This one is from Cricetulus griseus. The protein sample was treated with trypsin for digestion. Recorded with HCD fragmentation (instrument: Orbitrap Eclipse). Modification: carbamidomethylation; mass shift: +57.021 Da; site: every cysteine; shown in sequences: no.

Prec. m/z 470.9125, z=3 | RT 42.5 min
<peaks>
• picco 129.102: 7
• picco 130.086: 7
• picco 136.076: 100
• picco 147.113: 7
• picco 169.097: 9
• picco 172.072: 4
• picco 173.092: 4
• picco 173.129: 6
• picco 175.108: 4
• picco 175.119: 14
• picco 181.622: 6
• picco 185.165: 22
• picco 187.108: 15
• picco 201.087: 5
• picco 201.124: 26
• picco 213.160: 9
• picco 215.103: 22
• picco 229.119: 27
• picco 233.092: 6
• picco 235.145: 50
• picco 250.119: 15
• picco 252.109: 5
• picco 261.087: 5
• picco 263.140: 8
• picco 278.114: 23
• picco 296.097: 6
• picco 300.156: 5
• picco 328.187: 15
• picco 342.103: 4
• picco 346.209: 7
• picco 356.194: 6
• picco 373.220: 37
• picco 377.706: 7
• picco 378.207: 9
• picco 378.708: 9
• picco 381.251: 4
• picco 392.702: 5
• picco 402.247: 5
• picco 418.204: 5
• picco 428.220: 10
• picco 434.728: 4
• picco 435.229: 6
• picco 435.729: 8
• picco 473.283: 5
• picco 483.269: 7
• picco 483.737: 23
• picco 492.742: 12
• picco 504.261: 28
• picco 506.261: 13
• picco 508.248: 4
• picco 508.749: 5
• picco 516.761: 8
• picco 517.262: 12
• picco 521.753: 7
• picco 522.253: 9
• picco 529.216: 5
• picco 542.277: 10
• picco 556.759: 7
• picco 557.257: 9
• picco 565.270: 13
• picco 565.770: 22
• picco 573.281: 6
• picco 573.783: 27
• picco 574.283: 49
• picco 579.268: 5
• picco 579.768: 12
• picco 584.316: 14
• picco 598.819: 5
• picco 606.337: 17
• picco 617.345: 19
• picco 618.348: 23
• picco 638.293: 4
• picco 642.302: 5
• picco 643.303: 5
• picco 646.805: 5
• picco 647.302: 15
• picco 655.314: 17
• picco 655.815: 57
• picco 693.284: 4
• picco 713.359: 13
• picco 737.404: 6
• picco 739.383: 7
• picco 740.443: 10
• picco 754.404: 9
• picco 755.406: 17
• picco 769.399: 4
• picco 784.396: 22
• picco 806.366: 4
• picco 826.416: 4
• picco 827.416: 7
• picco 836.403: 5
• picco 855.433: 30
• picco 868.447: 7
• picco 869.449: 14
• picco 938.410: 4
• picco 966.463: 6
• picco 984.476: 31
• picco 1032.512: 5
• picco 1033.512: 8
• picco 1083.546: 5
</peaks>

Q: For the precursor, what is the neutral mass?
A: 1409.716 Da, i.e. (m/z − 1.00728) × 3.

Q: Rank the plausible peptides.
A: {"VDLVEAAETHAQK": "confident"}

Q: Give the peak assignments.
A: 984.476 y(9), 855.433 y(8), 483.737 y(9)-H2O++, 784.396 y(7), 215.103 b(2), 328.187 b(3), 187.108 a(2), 584.316 y(5), 713.359 y(6), 492.742 y(9)++, 542.277 y(10)++, 428.220 y(8)++, 147.113 y(1), 346.209 y(3), 129.102 y(1)-H2O, 130.086 y(1)-NH3, 483.269 y(4), 827.416 b(8), 966.463 y(9)-H2O, 392.702 y(7)++, 1083.546 y(10), 300.156 VEA internal, 598.819 y(11)++

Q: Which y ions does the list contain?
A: y1, y3, y4, y5, y6, y7, y8, y9, y10 and y11.

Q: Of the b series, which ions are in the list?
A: b2, b3 and b8.

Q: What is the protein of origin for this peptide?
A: Laminin subunit alpha-5 (Lama5, G3HGW6), residues 2484 to 2496; the same sequence is also encoded elsewhere (other genes: 1).